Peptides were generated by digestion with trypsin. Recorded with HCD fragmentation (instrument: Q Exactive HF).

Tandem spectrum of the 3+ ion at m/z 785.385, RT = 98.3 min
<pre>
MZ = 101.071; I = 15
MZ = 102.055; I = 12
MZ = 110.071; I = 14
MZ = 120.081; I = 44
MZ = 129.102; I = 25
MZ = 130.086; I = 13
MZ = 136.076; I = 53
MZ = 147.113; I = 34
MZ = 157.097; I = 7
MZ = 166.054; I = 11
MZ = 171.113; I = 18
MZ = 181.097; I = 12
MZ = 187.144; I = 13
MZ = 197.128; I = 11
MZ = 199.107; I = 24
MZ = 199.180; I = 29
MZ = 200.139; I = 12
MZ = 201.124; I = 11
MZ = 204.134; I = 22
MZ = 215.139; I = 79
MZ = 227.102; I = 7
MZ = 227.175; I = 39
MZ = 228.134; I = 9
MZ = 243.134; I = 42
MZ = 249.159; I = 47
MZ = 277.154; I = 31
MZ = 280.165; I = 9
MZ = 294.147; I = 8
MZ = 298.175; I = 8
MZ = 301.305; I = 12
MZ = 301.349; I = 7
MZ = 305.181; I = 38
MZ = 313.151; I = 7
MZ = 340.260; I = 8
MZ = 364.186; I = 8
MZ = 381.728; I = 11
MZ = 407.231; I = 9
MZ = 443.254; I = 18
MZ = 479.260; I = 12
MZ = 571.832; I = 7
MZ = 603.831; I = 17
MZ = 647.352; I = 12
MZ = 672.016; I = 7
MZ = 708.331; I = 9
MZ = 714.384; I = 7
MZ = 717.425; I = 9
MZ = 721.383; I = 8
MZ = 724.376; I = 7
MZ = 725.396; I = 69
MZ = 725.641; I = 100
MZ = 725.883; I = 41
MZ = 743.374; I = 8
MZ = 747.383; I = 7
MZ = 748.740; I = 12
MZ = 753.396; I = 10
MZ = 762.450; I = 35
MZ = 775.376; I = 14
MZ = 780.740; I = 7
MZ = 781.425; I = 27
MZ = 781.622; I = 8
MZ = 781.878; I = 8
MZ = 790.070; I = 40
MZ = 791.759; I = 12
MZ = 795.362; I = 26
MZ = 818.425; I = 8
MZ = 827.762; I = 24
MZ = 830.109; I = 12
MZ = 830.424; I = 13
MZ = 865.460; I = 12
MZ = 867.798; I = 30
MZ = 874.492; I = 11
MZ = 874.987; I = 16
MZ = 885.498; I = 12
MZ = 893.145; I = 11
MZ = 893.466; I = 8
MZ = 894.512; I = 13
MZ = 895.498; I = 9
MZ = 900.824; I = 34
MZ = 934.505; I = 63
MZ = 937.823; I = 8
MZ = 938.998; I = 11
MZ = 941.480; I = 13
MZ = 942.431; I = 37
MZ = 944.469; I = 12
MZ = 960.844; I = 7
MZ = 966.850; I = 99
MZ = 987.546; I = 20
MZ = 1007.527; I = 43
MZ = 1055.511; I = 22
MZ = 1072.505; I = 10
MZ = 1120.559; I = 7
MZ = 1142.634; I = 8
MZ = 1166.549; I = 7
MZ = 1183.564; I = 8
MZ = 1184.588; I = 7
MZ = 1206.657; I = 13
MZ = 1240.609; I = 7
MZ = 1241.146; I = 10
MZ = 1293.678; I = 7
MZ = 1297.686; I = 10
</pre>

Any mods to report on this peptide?
No reportable modification.

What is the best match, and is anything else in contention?
ILIADSNNQCVQIFSNDGQFK
Certainty: 0.99

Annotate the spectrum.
{"immonium Q": 101.07, "immonium F": 120.08, "y1-H2O": 129.10, "y1-NH3": 130.09, "y1": 147.11, "a2": 199.18, "b2": 227.18, "y2-NH3": 277.15, "b3": 340.26, "y4": 479.26, "y6": 708.33, "y7": 795.36, "y8": 942.43, "y9": 1055.51, "b10": 1072.51, "y10-NH3": 1166.55, "y10": 1183.56}

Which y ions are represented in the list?
y1, y4, y6, y7, y8, y9 and y10.

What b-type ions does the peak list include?
b2, b3 and b10.